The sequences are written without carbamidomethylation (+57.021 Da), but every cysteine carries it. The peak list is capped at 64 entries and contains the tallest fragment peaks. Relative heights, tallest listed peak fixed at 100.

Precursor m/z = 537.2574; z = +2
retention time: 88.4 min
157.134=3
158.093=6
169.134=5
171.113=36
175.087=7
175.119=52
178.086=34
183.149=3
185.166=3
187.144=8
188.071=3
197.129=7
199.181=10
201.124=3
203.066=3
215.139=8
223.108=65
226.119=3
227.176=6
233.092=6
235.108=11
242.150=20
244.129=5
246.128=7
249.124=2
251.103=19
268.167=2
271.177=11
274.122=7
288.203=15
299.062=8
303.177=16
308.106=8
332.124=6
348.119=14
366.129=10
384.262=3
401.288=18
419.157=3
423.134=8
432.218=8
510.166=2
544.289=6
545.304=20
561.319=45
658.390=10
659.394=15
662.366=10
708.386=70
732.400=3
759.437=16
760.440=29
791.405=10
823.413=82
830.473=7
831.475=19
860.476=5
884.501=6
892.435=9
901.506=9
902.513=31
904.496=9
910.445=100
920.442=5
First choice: YSDFCIIR
P(correct): 0.99
Modifications: only the fixed ones | Error: -0.9 ppm | Share of listed intensity explained: 59% | Backbone bonds with an ion: 7 of 7 | Neutral mass: 1072.500 Da
Identified fragments: 158.093 (y1-NH3) | 175.119 (y1) | 199.181 (internal-II-CO) | 203.066 (internal-SD) | 223.108 (a2) | 227.176 (internal-II) | 233.092 (b2-H2O) | 246.128 (internal-CI-CO) | 251.103 (b2) | 271.177 (y2-NH3) | 274.122 (internal-CI) | 288.203 (y2) | 308.106 (internal-FC) | 348.119 (b3-H2O) | 366.129 (b3) | 384.262 (y3-NH3) | 401.288 (y3) | 423.134 (internal-DFC) | 510.166 (internal-SDFC) | 544.289 (y4-NH3) | 561.319 (y4) | 708.386 (y5) | 823.413 (y6) | 892.435 (y7-H2O) | 910.445 (y7)

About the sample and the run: The peptides result from digestion with trypsin. What were the spectra measured on? Q Exactive.